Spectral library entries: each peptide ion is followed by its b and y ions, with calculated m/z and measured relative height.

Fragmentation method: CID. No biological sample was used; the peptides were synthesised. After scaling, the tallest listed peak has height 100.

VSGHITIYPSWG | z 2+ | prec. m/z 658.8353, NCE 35
1055.552 [18] "b10"; 968.520 [3] "b9"; 871.467 [100] "b8";
823.398 [4] "y7"; 722.351 [2] "y6"; 708.404 [50] "b7";
621.319 [35] "b11^2"; 609.267 [55] "y5"; 595.320 [4] "b6";
565.785 [2] "y10^2"; 528.280 [3] "b10^2"; 494.272 [6] "b5";
484.764 [2] "b9^2"; 446.203 [75] "y4"; 349.151 [3] "y3";
262.119 [10] "y2"

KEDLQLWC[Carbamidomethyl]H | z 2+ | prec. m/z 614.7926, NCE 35
1100.483 [63] "y8"; 1073.508 [100] "b8"; 971.440 [57] "y7";
913.478 [71] "b7"; 856.413 [47] "y6"; 743.329 [23] "y5";
727.398 [67] "b6"; 550.745 [3] "y8^2"; 537.258 [3] "b8^2";
502.187 [74] "y3"; 486.256 [20] "b4"; 457.243 [2] "b7^2";
428.710 [1] "y6^2"; 373.172 [21] "b3"; 316.107 [52] "y2";
258.145 [12] "b2"

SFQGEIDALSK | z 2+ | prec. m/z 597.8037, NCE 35
1048.495 [5] "b10"; 961.463 [30] "b9"; 960.500 [38] "y9";
848.378 [3] "b8"; 832.441 [100] "y8"; 777.341 [5] "b7";
775.420 [14] "y7"; 662.314 [12] "b6"; 646.377 [29] "y6";
554.288 [5] "y10^2"; 549.230 [14] "b5"; 533.293 [24] "y5";
480.753 [97] "y9^2"; 420.188 [5] "b4"; 418.266 [11] "y4";
363.166 [12] "b3"; 347.229 [6] "y3"; 235.108 [16] "b2";
234.145 [11] "y2"

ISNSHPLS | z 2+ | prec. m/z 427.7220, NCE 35
749.394 [14] "b7"; 741.353 [66] "y7"; 654.321 [100] "y6";
636.310 [7] "b6"; 540.278 [20] "y5"; 539.257 [24] "b5";
453.246 [6] "y4"; 402.198 [4] "b4"; 375.201 [74] "b7^2";
371.180 [5] "y7^2"; 327.664 [3] "y6^2"; 318.659 [2] "b6^2";
316.187 [26] "y3"; 315.166 [2] "b3"; 219.134 [1] "y2";
201.123 [39] "b2"

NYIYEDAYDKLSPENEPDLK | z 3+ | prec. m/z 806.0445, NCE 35
1475.669 [9] "b12"; 1388.637 [5] "b11"; 1275.553 [5] "b10";
1151.542 [2] "y19^2"; 1147.458 [3] "b9"; 1135.510 [3] "b19^2";
1078.968 [5] "b18^2"; 1070.010 [99] "y18^2"; 1032.431 [2] "b8";
1028.490 [18] "y9"; 1013.468 [100] "y17^2"; 972.929 [3] "b16^2";
941.457 [45] "y8"; 931.936 [5] "y16^2"; 908.407 [2] "b15^2";
869.368 [3] "b7"; 867.415 [3] "y15^2"; 844.405 [2] "y7";
798.330 [10] "b6"; 774.383 [11] "y13^2"; 738.338 [38] "b12^2";
715.362 [7] "y6"; 694.822 [9] "b11^2"; 692.851 [2] "y12^2";
683.304 [5] "b5"; 638.280 [4] "b10^2"; 601.319 [2] "y5";
571.290 [2] "y10^2"; 554.261 [3] "b4"; 514.748 [11] "y9^2";
472.277 [7] "y4"; 471.232 [35] "y8^2"; 391.198 [24] "b3";
278.114 [11] "b2"; 260.197 [3] "y2"

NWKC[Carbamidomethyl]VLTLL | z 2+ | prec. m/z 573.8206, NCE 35
1032.591 [1] "y8"; 1015.539 [10] "b8"; 902.455 [31] "b7";
846.512 [8] "y7"; 801.408 [11] "b6"; 718.417 [3] "y6";
688.324 [4] "b5"; 589.255 [2] "b4"; 558.386 [4] "y5";
516.799 [32] "y8^2"; 508.273 [100] "b8^2"; 459.318 [12] "y4";
451.731 [34] "b7^2"; 429.224 [4] "b3"; 423.760 [30] "y7^2";
401.207 [30] "b6^2"; 346.234 [24] "y3"; 301.130 [4] "b2";
295.131 [8] "b4^2"; 245.186 [21] "y2"

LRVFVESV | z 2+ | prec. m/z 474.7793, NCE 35
831.472 [27] "b7"; 744.440 [44] "b6"; 679.366 [6] "y6";
615.398 [25] "b5"; 580.298 [1] "y5"; 516.329 [6] "b4";
433.229 [5] "y4"; 418.237 [3] "y7^2"; 416.240 [100] "b7^2";
372.724 [3] "b6^2"; 369.261 [3] "b3"; 334.161 [10] "y3";
270.192 [6] "b2"; 205.118 [26] "y2"